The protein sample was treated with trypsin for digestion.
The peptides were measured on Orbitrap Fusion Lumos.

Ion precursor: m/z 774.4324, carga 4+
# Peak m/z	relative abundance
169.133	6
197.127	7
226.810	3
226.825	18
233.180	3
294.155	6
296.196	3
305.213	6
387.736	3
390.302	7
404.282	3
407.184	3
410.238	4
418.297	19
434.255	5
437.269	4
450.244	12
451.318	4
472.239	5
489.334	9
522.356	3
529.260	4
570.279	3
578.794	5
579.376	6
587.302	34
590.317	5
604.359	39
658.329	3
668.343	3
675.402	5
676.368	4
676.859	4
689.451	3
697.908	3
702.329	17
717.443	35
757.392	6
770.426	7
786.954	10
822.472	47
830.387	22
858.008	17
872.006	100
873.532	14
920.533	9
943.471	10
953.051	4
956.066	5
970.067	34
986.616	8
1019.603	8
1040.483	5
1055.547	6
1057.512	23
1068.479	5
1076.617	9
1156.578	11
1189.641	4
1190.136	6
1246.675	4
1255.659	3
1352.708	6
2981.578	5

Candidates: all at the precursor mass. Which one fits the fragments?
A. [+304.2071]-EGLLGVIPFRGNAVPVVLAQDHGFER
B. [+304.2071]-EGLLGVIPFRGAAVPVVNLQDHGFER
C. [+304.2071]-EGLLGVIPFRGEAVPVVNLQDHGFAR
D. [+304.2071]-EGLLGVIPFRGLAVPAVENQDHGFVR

C ([+304.2071]-EGLLGVIPFRGEAVPVVNLQDHGFAR).

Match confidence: firm, 99%
Fragment ions:
b14++ 872.01
b13++ 822.47
b3+ 604.36
b4+ 717.44
y5+ 587.30
b16++ 970.07
y9+ 1057.51
y7+ 830.39
y6+ 702.33
b6+ 873.53
y4+ 450.24
y10+ 1156.58
y8+ 943.47
b12++ 786.95
b18++ 1076.62
b15++ 920.53
b7+ 986.62
b17++ 1019.60
internal VP 197.13
y22++ 13C 1190.14
whole tag 305.21
y5++ 294.16
internal VP-CO 169.13
y12+ 1352.71
y8++ 472.24
y9-NH3+ 1040.48
b1+ 434.26
y10++ 578.79
y12++ 676.86
y9++ 529.26
internal PVVN 410.24
y22++ 1189.64
internal VPV 296.20
internal PFRGEA 658.33
y7-NH3++ 407.18
y5-NH3+ 570.28
y12-NH3++ 668.34
y11+ 1255.66
a4+ 689.45